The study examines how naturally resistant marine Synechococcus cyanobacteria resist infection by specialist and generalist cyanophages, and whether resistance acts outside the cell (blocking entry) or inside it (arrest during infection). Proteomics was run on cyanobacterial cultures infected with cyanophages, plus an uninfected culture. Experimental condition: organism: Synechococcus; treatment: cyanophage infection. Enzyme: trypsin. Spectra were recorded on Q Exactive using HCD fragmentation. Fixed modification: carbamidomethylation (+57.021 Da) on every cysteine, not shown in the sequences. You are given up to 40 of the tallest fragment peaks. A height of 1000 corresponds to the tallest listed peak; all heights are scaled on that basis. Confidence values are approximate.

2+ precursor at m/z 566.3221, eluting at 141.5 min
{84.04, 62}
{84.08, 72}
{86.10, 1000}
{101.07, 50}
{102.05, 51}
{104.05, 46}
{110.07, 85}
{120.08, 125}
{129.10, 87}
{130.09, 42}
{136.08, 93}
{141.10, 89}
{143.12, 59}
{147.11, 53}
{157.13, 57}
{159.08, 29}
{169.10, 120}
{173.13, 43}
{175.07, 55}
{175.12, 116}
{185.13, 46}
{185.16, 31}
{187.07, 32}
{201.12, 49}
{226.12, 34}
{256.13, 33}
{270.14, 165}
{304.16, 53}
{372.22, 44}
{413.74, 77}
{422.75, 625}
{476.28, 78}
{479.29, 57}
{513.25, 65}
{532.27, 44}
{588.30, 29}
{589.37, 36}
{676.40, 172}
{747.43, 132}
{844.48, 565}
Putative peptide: SSLPASLSLTR
P(correct): 99%
Modified residues: none
Calculated mass: 1130.6295 Da
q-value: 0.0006
Stretches of unproven order: S6-L7, S8-T10
Peak annotations: 86.10 [imm(L/I)] | 141.10 [internal PA-CO] | 159.08 [internal AS] | 169.10 [internal PA] | 173.13 [internal SL-CO] | 175.07 [b2] | 175.12 [y1] | 201.12 [internal SL] | 256.13 [internal PAS] | 270.14 [b3-H2O] | 372.22 [y3-NH3] | 413.74 [y8-H2O++] | 422.75 [y8++] | 476.28 [y4] | 479.29 [y9++] | 676.40 [y6] | 747.43 [y7] | 844.48 [y8]